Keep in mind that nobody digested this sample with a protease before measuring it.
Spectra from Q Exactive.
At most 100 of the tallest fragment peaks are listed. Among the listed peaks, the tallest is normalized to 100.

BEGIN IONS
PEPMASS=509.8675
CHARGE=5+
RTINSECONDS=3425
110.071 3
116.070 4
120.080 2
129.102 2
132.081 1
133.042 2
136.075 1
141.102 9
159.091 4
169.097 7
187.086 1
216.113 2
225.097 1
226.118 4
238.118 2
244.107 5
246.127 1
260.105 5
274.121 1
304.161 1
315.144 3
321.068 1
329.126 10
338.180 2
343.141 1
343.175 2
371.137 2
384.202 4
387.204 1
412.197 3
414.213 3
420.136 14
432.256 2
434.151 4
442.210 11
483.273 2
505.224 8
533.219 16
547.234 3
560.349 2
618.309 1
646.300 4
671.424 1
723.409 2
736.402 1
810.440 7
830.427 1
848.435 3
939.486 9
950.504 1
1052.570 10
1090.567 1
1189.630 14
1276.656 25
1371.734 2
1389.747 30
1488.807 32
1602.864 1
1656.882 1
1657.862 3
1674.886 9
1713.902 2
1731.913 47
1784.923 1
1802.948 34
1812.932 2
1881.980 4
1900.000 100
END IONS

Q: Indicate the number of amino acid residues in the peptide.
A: 21 residues in total.

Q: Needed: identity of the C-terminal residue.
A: Glutamate (E).

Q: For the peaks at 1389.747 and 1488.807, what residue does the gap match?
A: Observed 99.060, residue mass 99.068, matched to valine (V).

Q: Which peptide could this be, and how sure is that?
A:
1. VC[Carbamidomethyl]C[Carbamidomethyl]LLPAGWVLSHLESYKKRE - confident

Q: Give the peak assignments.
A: 110.07: imm. H | 133.04: imm. C(cam) | 136.08: imm. Y | 141.10: internal-PA-28 | 159.09: imm. W | 169.10: internal-PA | 216.11: internal-GW-28 | 225.10: internal-SH | 226.12: internal-PAG | 244.11: internal-GW | 246.13: internal-C[Carbamidomethyl]L-28 | 260.11: b2 | 274.12: internal-C[Carbamidomethyl]L | 304.16: y2 | 315.14: internal-AGW | 321.07: internal-C[Carbamidomethyl]C[Carbamidomethyl] | 338.18: internal-LSH | 343.18: internal-GWV | 387.20: internal-C[Carbamidomethyl]LL | 412.20: internal-PAGW | 414.21: internal-AGWV | 420.14: b3 | 432.26: y3 | 434.15: internal-C[Carbamidomethyl]C[Carbamidomethyl]L | 505.22: a4 | 533.22: b4 | 547.23: internal-C[Carbamidomethyl]C[Carbamidomethyl]LL | 560.35: y4 | 618.31: a5 | 646.30: b5 | 723.41: y5 | 736.40: y12-17^2 | 810.44: y6 | 939.49: y7 | 950.50: y16^2 | 1052.57: y8 | 1189.63: y9 | 1276.66: y10 | 1371.73: y11-18 | 1389.75: y11 | 1488.81: y12 | 1656.88: y13-18 | 1657.86: y13-17 | 1674.89: y13 | 1713.90: y14-18 | 1731.91: y14 | 1784.92: y15-18 | 1802.95: y15 | 1881.98: y16-18 | 1900.00: y16

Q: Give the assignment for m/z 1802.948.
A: The peak at m/z 1802.948 is the ion y15, which here means the last 15 residues (AGWVLSHLESYKKRE), charge 1+.

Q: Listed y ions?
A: y2, y3, y4, y5, y6, y7, y8, y9, y10, y11, y12, y13, y14, y15 and y16.

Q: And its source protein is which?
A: Cytochrome c oxidase subunit 8A, mitochondrial (Cox8a, Q64445), residues 49 to 69.